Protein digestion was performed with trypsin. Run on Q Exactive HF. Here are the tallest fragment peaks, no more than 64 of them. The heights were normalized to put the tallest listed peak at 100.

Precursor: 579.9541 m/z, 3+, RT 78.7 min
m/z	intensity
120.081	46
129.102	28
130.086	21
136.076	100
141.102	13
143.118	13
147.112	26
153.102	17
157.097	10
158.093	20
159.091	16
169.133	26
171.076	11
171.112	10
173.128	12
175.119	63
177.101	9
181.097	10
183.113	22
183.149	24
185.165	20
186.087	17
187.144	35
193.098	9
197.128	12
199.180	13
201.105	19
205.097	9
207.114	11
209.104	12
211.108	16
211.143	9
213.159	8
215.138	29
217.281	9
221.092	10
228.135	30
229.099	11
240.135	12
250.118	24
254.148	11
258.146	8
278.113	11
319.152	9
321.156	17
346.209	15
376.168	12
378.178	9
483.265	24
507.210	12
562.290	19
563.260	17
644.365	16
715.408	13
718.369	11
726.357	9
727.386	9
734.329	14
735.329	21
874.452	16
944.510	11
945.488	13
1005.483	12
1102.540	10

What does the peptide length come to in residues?
Peptide length = 15 residues.

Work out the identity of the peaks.
147.11	y1 +K
346.21	y3 +AQ
483.27	y4 +H
727.39	y6 +MI
874.45	y7 +F
1005.48	y8 +M
1102.54	y9 +P
228.14	b2 +IN
129.10	y1-H2O
130.09	y1-NH3
258.15	y2-NH3
211.11	b2-NH3
376.17	int PMF
507.21	int PMFM
120.08	immonium F
136.08	immonium Y

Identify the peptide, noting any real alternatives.
INYGSTPMFMIHAQK
Assignment confidence: very strong

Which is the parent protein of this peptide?
Probable methyltransferase (PMI2948, B4EZQ0, Proteus mirabilis), residues 242 to 256.